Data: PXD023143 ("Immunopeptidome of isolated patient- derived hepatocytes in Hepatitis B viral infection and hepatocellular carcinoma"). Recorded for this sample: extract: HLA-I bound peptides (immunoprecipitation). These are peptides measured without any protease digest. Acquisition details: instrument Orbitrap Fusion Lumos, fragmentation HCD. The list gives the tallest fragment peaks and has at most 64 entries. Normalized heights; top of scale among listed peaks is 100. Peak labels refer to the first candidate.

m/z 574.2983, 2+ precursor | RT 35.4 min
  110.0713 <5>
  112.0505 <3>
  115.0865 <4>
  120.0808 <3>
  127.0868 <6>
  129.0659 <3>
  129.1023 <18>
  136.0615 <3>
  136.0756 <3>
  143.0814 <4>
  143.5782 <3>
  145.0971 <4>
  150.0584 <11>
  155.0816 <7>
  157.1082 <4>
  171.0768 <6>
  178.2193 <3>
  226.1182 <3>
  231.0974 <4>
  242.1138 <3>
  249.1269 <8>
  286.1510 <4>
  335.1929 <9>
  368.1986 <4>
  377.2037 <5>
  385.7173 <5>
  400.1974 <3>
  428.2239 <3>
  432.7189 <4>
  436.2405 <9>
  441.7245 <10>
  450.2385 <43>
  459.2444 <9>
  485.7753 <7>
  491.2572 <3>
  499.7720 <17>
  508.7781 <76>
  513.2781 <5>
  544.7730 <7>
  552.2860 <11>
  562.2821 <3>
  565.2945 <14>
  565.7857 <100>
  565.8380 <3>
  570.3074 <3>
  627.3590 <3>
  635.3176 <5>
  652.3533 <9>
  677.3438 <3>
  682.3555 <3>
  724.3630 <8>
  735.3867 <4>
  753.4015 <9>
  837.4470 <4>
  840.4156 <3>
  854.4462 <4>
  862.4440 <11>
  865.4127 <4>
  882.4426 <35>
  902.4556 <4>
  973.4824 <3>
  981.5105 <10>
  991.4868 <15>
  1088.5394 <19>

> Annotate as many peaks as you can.
150.0584 (y1+) | 231.0974 (TE internal) | 249.1269 (y2+) | 286.1510 (b2+) | 335.1929 (b5++) | 377.2037 (b6-NH3++) | 385.7173 (b6++) | 400.1974 (b3+) | 441.7245 (b7-NH3++) | 450.2385 (b7++) | 491.2572 (b8-NH3++) | 499.7720 (b8++) | 513.2781 (b4+) | 565.2945 (p-H2O++) | 565.7857 (p-NH3++) | 635.3176 (y5+) | 652.3533 (b5-NH3+) | 753.4015 (b6-NH3+) | 862.4440 (y7+) | 882.4426 (b7-NH3+) | 973.4824 (y8-H2O+) | 981.5105 (b8-NH3+) | 991.4868 (y8+)

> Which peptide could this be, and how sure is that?
RENIRTEVM
Posterior probability: 99%

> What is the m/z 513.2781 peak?
m/z 513.2781 represents b4+, namely the first 4 residues (RENI), charge 1+.